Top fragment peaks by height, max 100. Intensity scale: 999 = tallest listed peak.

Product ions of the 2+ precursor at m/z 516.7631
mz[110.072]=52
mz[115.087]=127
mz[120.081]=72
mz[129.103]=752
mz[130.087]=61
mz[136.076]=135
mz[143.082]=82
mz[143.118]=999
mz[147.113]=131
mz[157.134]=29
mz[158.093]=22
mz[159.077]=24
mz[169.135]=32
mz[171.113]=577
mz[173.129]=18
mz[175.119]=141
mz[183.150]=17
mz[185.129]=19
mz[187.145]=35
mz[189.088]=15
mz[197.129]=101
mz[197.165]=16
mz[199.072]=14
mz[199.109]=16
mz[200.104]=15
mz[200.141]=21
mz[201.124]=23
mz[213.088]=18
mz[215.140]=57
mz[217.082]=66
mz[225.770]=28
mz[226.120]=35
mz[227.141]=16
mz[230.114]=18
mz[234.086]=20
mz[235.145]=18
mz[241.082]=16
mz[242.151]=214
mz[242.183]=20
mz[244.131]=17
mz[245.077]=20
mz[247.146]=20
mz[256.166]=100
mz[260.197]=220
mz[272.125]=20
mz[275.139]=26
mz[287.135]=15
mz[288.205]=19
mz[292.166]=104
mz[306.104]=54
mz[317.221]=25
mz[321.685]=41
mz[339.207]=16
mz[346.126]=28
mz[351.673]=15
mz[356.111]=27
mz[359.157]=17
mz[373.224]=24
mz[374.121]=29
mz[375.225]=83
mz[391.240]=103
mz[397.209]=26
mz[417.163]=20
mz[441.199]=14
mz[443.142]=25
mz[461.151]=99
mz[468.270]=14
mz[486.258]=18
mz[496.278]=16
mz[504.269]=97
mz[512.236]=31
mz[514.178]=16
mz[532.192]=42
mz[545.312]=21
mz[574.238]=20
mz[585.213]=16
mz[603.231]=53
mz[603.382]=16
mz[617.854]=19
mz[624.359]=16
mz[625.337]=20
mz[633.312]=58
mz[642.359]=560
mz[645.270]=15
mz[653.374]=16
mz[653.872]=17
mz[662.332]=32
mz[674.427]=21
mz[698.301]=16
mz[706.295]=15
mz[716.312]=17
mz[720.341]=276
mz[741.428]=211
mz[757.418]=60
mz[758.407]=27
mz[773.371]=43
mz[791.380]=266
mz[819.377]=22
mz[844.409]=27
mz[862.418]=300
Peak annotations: y1 +K (147.113) | y2 +L (260.197) | y3 +D (375.225) | y4 +E (504.269) | y5 +E (633.312) | y6 +S (720.341) | y7 +A (791.380) | y8 +A (862.418) | b2 +GL (171.113) | b3 +A (242.151) | y1-18 (129.103) | y1-17 (130.087) | y4-18 (486.258) | y6-18^2+ (351.673) | y7-18 (773.371) | y8-18 (844.409) | a2 (143.118) | int AA-28 (115.087) | int AA (143.082) | int LA-28 (157.134) | int AS (159.077) | int LA (185.129) | int SE-28 (189.088) | int SE-18 (199.072) | int SE (217.082) | int AAS (230.114) | int ED (245.077) | int LAA (256.166) | int SEE (346.126) | int EED-18 (356.111) | int AASE (359.157) | int EED (374.121) | int ASEE (417.163) | int SEED (461.151)
Best match: GLAASEEDLK (prob. 99%)
Modified residues: none | Molecular formula: C43H73N11O18 | Monoisotopic mass: 1031.5135 Da | Error: -1.8 ppm | Observed mass: 1031.512 Da

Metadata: Digestion of the proteins employed trypsin. The experiment used HCD for fragmentation.